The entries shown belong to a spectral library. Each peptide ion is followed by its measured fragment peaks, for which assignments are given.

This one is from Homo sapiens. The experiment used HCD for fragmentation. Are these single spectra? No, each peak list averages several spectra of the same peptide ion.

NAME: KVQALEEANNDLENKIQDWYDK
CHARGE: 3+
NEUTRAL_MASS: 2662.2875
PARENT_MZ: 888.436
183.150 [25]
185.129 [7] internal AL
195.113 [16]
200.104 [19] internal QA
211.108 [11]
212.140 [10]
226.119 [20]
228.134 [69] internal VQ
228.171 [13] b2
243.136 [12] internal LE
262.140 [100] y2
275.208 [15]
296.161 [6]
299.171 [73] internal VQA
313.187 [14] internal QAL
316.129 [34]
338.219 [27] b3-H2O
356.230 [18] b3
357.177 [8] internal LEN
425.203 [63] y3
427.264 [12] b4
429.215 [17]
443.219 [7] internal ALEE
540.351 [47] b5
579.273 [11]
606.794 [8] b11²⁺
611.280 [90] y4
669.390 [19] b6
678.341 [13]
726.315 [47] y5
726.859 [12]
798.433 [19] b7
806.402 [24]
836.360 [8] y6-H2O
837.348 [17] y6-NH3
854.369 [58] y6
869.476 [15] b8
870.443 [26]
871.424 [41]
882.764 [10] p-NH3³⁺
898.416 [8]
905.451 [16]
933.431 [15] y15²⁺
934.456 [32]
967.451 [94] y7
983.501 [14] b9
997.967 [20] y16²⁺
998.466 [28] y16²⁺+i
1027.514 [16]
1047.539 [23]
1053.979 [8] y17-NH3²⁺
1062.483 [26] y17²⁺
1095.540 [24] y8
1119.018 [21] y18²⁺
1154.535 [18] y19²⁺
1160.618 [20]
1195.556 [10] b11-NH3
1209.581 [56] y9
1210.054 [34] y20-NH3²⁺
1212.583 [34] b11
1218.573 [9] y20²⁺
1219.072 [25]
1338.634 [20] y10
1454.712 [7] b13
Reliability: 99%

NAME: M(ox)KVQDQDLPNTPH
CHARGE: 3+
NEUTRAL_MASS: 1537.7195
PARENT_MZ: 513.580
120.081 [34]
129.065 [13]
129.102 [60]
130.086 [14]
131.117 [5]
133.059 [6]
136.076 [84]
147.043 [10]
147.112 [27]
148.059 [4]
156.077 [48] y1
159.076 [9]
167.080 [6]
175.118 [27]
181.096 [7]
183.148 [8]
184.107 [5]
199.071 [5]
199.107 [11]
201.123 [14]
212.102 [13]
212.138 [9] b2-CH4SO
216.097 [15]
227.065 [8]
228.134 [8]
235.119 [47] y2-H2O
244.093 [18]
253.129 [100] y2
274.628 [5] y5-NH3²⁺
276.136 [13] b2
283.139 [31] y5²⁺
313.150 [14] internal PNT
318.160 [8]
336.166 [12] y3-H2O
342.093 [7]
354.177 [14] y3
359.119 [5] internal DQD
375.207 [17] b3
399.193 [9]
433.169 [10]
450.211 [6] y4-H2O
468.219 [9] y4
547.261 [15] y5-H2O
565.272 [56] y5
590.324 [21]
618.293 [7] b5
625.316 [4]
678.352 [9] y6
797.373 [16] b7-CH4SO
798.388 [16] b7-CH4SO+i
861.376 [25] b7
Reliability: 99%

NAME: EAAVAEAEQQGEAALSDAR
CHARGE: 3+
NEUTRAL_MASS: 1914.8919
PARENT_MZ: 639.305
101.071 [22] immonium Q
102.055 [25] a1
105.033 [13]
105.066 [10]
115.087 [8]
120.081 [25]
129.066 [12]
129.103 [28]
130.087 [11]
133.043 [32]
136.076 [24]
143.118 [25] internal AV-CO
147.113 [16]
149.060 [15]
157.134 [5]
159.076 [5] internal GE-CO
171.113 [17] internal AV
173.129 [7] internal LS-CO
175.120 [57] y1
181.097 [7] y3²⁺
183.076 [11] b2-H2O
183.114 [25] internal LS-H2O
187.072 [18] internal GE
189.088 [7]
197.129 [6]
198.088 [7]
199.072 [9]
199.108 [9]
199.181 [5]
200.103 [17]
201.087 [5] b2
201.124 [20] internal LS
203.103 [6]
211.107 [14]
215.140 [9]
216.098 [10] y4-NH3²⁺
217.082 [6]
226.119 [11]
228.134 [28]
229.120 [9]
240.098 [28] internal EQ-H2O
242.150 [5] internal AAV
243.135 [9]
244.093 [8]
246.156 [100] y2
248.070 [10]
254.114 [10] b3-H2O
257.125 [9] internal QQ
258.109 [19] internal EQ
262.087 [9]
265.016 [5]
267.054 [7]
270.109 [10]
272.135 [13]
280.112 [6]
280.166 [8]
283.027 [9]
287.135 [14]
289.162 [4]
300.156 [5] internal VAE
312.156 [11]
315.130 [4] internal QGE
317.092 [6]
325.187 [100]
327.130 [8]
340.186 [19]
345.141 [10]
351.130 [5]
353.182 [97] b4-H2O
354.131 [9]
361.184 [15] y3
363.132 [6]
368.156 [7]
398.167 [5]
402.246 [6]
424.219 [45] b5-H2O
429.088 [17]
429.121 [5]
433.206 [6]
440.211 [6]
448.216 [65] y4
473.200 [9]
500.246 [4] y10-H2O²⁺
527.221 [5]
544.235 [4]
561.302 [66] y5
564.274 [5] y11-H2O²⁺
564.776 [8] y11-H2O²⁺+i
632.337 [72] y6
672.296 [5]
703.374 [85] y7
736.343 [4]
736.842 [6]
832.417 [17] y8
871.428 [4] y9-H2O
889.440 [68] y9
1000.479 [6] y10-NH3
1017.499 [25] y10
1145.557 [4] y11
1361.628 [5]
Reliability: 99%

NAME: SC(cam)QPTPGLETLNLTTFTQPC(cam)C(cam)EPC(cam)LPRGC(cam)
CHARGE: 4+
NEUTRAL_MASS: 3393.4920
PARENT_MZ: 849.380
101.071 [13] immonium Q
102.055 [2] immonium E
105.065 [6]
115.086 [5]
118.998 [2]
120.080 [12] immonium F
129.065 [1]
131.081 [2]
133.043 [8] immonium C(cam)
134.993 [4]
136.076 [3]
155.081 [3] internal PG
167.081 [2]
178.064 [3]
179.048 [2] y1
185.092 [4]
195.076 [2]
199.107 [2] internal PT
205.035 [3]
209.092 [2]
210.025 [3]
213.033 [5]
220.074 [3] a2
221.128 [3] internal TF-CO
228.134 [5] internal LN
230.095 [11] internal PC(cam)-CO
230.113 [6] internal TQ
231.113 [4] internal TF-H2O
248.069 [20] b2
249.123 [6] internal TF
258.090 [18] internal PC(cam)
262.085 [3] internal C(cam)E-CO
285.120 [4]
289.096 [4] internal C(cam)Q
290.081 [4] internal C(cam)E
327.112 [3]
332.160 [5]
369.122 [3]
376.128 [20] b3
377.182 [2] internal FTQ
390.127 [2]
397.208 [9] internal PGLE
412.219 [2]
418.121 [7] internal PC(cam)C(cam)
430.199 [11] y7²⁺
433.207 [2]
456.154 [7] b4-NH3
472.197 [6] y4-NH3
480.245 [6]
489.224 [45] y4
498.256 [4] internal PGLET
519.168 [2]
547.164 [17] internal PC(cam)C(cam)E
549.163 [3]
556.219 [3] b5-H2O
574.228 [11] b5
577.296 [3]
602.307 [12] y5
678.348 [4]
696.351 [2]
703.277 [17] y11²⁺
703.778 [21] y11²⁺+i
704.277 [21] y11²⁺+2i
725.384 [10]
728.298 [5] b7
758.302 [2] y12-H2O²⁺
762.340 [8] y6
823.380 [3] b8-H2O
838.466 [7]
841.387 [7] b8
842.379 [5] b8+i
859.391 [100] y7
906.453 [5]
907.435 [4]
917.327 [2]
921.500 [3]
923.484 [6]
970.427 [7] b9
988.434 [13] y8
1036.564 [8]
1053.468 [5] b10-H2O
1071.474 [5] b10
1148.463 [19] y9
1308.495 [5] y10
1309.496 [7] y10+i
1389.539 [3]
1405.546 [48] y11
1406.550 [51] y11+i
1533.600 [3] y12
1535.607 [2]
Reliability: 99%